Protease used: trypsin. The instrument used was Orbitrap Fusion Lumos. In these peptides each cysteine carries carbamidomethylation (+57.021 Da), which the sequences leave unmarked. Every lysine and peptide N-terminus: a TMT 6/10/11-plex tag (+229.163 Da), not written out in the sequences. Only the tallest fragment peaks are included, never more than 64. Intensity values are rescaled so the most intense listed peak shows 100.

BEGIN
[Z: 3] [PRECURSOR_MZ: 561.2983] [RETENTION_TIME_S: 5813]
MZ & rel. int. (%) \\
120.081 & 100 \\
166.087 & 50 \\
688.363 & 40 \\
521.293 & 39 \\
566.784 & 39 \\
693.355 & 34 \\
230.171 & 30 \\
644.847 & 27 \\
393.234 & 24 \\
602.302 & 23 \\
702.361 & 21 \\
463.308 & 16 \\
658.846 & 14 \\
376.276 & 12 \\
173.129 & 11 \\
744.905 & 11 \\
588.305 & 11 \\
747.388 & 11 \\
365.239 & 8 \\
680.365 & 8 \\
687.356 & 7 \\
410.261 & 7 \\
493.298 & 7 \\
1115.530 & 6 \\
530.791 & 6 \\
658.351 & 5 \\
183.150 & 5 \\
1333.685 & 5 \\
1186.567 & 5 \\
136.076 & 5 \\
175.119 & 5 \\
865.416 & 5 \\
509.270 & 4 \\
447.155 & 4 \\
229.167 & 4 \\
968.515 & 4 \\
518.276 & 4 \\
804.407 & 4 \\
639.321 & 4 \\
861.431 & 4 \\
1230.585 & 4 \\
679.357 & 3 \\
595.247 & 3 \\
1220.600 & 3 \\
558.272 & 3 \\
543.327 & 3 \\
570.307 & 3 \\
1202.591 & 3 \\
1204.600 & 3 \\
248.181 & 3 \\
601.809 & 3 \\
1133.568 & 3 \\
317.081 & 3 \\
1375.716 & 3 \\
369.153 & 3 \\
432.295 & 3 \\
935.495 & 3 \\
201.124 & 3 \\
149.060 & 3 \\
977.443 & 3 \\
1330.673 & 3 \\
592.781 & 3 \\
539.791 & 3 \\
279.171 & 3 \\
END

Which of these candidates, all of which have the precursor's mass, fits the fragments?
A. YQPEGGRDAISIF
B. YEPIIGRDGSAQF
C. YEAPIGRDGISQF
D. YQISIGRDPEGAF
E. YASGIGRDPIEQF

Final answer: A, YQPEGGRDAISIF. Count of matched b and y ions: 13 for A, 2 for B, 2 for C, 3 for D and 2 for E.

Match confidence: 0.99
Identified fragments:
  166.09 y1
  279.17 y2
  935.50 y9
  393.23 b1
  521.29 b2
  747.39 b4
  804.41 b5
  861.43 b6
  509.27 b7^2
  566.78 b8^2
  602.30 b9^2
  658.85 b10^2
  702.36 b11^2
  1115.53 b8-NH3
  558.27 b8-NH3^2
  1186.57 b9-NH3
  693.36 b11-H2O^2
  365.24 a1
  493.30 a2
  173.13 internal IS-CO
  201.12 internal IS
  120.08 F immonium
  136.08 Y immonium
  230.17 tag ion